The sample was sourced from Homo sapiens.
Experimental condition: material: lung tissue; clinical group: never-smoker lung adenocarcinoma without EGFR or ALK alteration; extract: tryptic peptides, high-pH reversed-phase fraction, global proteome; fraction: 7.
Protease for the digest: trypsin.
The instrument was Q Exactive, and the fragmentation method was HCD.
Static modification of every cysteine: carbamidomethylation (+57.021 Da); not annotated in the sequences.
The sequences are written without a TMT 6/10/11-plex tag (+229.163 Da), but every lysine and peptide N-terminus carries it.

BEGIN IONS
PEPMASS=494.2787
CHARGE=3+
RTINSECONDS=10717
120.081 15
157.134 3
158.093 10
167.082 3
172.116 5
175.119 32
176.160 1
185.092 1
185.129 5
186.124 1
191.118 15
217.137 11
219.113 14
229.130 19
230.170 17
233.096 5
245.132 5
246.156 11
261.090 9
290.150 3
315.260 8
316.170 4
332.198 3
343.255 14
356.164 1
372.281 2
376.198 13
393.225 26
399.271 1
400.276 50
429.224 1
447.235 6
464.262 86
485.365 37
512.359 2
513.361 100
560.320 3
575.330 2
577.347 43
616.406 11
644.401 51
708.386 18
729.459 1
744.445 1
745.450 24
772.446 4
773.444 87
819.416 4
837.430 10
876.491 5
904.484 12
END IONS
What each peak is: 175.119 -> y(1), 246.156 -> y(2), 393.225 -> y(3), 464.262 -> y(4), 577.347 -> y(5), 708.386 -> y(6), 837.430 -> y(7), 343.255 -> b(1), 400.276 -> b(2), 513.361 -> b(3), 644.401 -> b(4), 773.444 -> b(5), 904.484 -> b(6), 158.093 -> y(1)-NH3, 229.130 -> y(2)-NH3, 376.198 -> y(3)-NH3, 447.235 -> y(4)-NH3, 560.320 -> y(5)-NH3, 819.416 -> y(7)-H2O, 315.260 -> a(1), 372.281 -> a(2), 485.365 -> a(3), 616.406 -> a(4), 745.450 -> a(5), 876.491 -> a(6), 157.134 -> internal IA-CO, 185.129 -> internal IA, 191.118 -> internal AF-CO, 217.137 -> internal LM-CO, 219.113 -> internal AF, 233.096 -> internal ME-CO, 245.132 -> internal LM, 261.090 -> internal ME, 290.150 -> internal AFA, 316.170 -> internal MIA, 332.198 -> internal IAF, 120.081 -> Imm-F, 230.170 -> tag ion
Putative peptide: LGLMEMIAFAR
Posterior probability: 0.99
Formula: C64[13C]4H114N15[15N]O16S2
Explained intensity: 97%
Source protein: Glycerol-3-phosphate dehydrogenase 1-like protein (GPD1L, Q8N335)
Protein's organism: Homo sapiens
Measured neutral mass: 1479.814 Da
Order not shown by the fragments: none